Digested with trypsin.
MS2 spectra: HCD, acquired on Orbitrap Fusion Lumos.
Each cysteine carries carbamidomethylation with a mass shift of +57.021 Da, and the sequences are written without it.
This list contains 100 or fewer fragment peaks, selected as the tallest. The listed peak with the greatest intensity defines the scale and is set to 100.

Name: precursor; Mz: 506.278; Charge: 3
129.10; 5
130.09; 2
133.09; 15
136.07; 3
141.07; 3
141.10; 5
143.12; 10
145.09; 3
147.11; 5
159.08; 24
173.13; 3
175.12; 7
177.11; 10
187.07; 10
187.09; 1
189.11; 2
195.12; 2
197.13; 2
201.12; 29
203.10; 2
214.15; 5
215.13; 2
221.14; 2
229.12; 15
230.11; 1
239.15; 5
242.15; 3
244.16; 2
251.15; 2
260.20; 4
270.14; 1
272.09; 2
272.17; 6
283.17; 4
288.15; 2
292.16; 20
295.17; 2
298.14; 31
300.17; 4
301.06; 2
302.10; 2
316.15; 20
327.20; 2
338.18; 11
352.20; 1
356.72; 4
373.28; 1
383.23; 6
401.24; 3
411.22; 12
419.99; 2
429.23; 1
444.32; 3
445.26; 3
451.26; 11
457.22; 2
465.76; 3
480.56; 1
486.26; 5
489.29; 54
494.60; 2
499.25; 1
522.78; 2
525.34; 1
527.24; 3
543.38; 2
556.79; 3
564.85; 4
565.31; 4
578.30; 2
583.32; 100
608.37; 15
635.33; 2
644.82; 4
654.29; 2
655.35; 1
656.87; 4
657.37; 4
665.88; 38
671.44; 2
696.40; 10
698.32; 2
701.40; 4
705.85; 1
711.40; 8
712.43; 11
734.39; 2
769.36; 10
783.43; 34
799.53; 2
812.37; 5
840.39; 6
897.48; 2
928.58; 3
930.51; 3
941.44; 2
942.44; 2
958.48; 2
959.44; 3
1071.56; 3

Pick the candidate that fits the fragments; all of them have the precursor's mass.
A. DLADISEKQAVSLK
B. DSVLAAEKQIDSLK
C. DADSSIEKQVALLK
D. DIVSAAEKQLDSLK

Option C. For the b and y ions, the match counts are 4 for A, 5 for B, 14 for C and 6 for D.

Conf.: 0.99
Annotation: y1-H2O (129.10), y1-NH3 (130.09), y1 (147.11), a2 (159.08), b2 (187.07), y2 (260.20), b3 (302.10), y3 (373.28), y4 (444.32), y5 (543.38), y10 2+ (564.85), y11 2+ (608.37), y12-H2O 2+ (656.87), y12-NH3 2+ (657.37), y12 2+ (665.88), y6 (671.44), y13 2+ (701.40), y7 (799.53), y8 (928.58)